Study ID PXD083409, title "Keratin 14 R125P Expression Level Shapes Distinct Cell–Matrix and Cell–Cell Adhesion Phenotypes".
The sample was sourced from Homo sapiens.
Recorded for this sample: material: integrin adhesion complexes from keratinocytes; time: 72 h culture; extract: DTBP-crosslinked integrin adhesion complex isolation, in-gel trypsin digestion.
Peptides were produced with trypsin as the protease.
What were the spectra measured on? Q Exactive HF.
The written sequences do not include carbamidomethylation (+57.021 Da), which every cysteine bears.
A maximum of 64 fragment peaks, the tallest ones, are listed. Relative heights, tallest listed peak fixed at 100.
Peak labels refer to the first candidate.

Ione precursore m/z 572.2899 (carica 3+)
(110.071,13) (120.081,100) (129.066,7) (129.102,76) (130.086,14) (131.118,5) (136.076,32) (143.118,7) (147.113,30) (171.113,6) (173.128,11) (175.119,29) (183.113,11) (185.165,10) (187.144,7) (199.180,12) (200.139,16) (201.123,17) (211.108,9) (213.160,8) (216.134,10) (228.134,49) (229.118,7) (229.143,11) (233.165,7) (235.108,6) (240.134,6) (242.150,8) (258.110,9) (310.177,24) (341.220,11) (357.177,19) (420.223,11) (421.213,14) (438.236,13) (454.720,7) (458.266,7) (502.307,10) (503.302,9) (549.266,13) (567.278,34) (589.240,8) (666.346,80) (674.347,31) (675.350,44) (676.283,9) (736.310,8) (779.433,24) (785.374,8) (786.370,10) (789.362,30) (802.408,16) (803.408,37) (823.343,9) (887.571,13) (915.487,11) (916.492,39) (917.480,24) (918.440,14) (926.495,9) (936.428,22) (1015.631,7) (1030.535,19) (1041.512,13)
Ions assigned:
m/z 147.113: y1
m/z 310.177: y2
m/z 438.236: y3
m/z 567.278: y4
m/z 666.346: y5
m/z 779.433: y6
m/z 926.495: y7
m/z 1041.512: y8
m/z 201.123: b2
m/z 458.266: b4
m/z 674.347: b6
m/z 789.362: b7
m/z 936.428: b8
m/z 129.102: y1-H2O
m/z 130.086: y1-NH3
m/z 420.223: y3-H2O
m/z 421.213: y3-NH3
m/z 211.108: y3-NH3 2+
m/z 549.266: y4-H2O
m/z 183.113: b2-H2O
m/z 173.128: a2
m/z 185.165: int IV-CO
m/z 213.160: int IV
m/z 216.134: int SK
m/z 229.118: int VE
m/z 258.110: int EQ
m/z 357.177: int VEQ
m/z 120.081: Imm-F
m/z 136.076: Imm-Y
Best hit: ISKESEDFIVEQYK (confident, 99%)
Chemical formula: C77H119N17O27
Calculated mass: 1713.8461 Da
Species: Homo sapiens
Precursor neutral mass: 1713.848 Da
Residues the ladder does not order: I1-S2, K3-E4, S5-E6